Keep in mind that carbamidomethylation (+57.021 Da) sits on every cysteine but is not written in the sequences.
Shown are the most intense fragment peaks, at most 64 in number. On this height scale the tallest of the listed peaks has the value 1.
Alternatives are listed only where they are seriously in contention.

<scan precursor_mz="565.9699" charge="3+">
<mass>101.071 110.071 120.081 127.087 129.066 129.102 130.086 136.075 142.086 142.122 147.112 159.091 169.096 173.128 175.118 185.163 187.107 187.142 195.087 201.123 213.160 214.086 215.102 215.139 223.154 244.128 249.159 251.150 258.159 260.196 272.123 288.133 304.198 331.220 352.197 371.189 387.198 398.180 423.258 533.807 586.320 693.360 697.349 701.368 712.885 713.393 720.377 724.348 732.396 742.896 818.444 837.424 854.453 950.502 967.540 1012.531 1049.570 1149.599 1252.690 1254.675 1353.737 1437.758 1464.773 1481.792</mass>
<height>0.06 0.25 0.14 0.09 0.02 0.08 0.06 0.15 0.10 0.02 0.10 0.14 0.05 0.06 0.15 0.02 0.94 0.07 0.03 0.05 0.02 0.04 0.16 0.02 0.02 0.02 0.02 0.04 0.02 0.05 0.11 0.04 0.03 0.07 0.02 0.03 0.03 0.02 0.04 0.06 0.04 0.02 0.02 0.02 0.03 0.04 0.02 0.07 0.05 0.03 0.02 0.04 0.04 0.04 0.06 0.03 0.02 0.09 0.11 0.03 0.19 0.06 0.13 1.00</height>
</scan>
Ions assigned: 175.118 = y1 +R; 331.220 = y2 +R; 371.189 = y6 2+; 854.453 = y7 +L; 967.540 = y8 +I; 533.807 = y9 2+ +V; 1252.690 = y10 +W; 1353.737 = y11 +T; 712.885 = y12 2+ +A; 1481.792 = y13 +G; 215.102 = b2 +DV; 272.123 = b3 +G; 1012.531 = b10; 1149.599 = b11 +H; 724.348 = y6-NH3; 837.424 = y7-NH3; 950.502 = y8-NH3; 1049.570 = y9-NH3; 1464.773 = y13-NH3; 732.396 = y13-H2O 2+; 187.107 = a2; 244.128 = a3; 101.071 = GA-CO internal; 129.066 = GA internal; 185.163 = VI-CO internal; 195.087 = GH internal; 213.160 = VI internal; 288.133 = TW internal; 110.071 = H immonium; 159.091 = W immonium
Potential peptides:
1) DVGATWVILGHSERR (99%)
Chemical formula: C74H118N24O22
Theoretical neutral mass: 1694.8853 Da
Backbone bonds with an ion: 12 of 14
Measured neutral mass: 1694.888 Da
Order not fixed by the main ion series: D1-V2, S12-E13

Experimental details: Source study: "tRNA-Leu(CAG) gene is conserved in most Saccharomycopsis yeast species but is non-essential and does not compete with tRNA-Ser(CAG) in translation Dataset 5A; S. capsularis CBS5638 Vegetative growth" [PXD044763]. This one is from Saccharomycopsis capsularis. Recorded for this sample: strain: CBS5638; material: cells; time: 3 days (vegetative growth); medium: YPD agar. Cleavage enzyme: trypsin. The mass spectrometer was Q Exactive. The software merged each recognised isotope cluster into one peak at charge 1.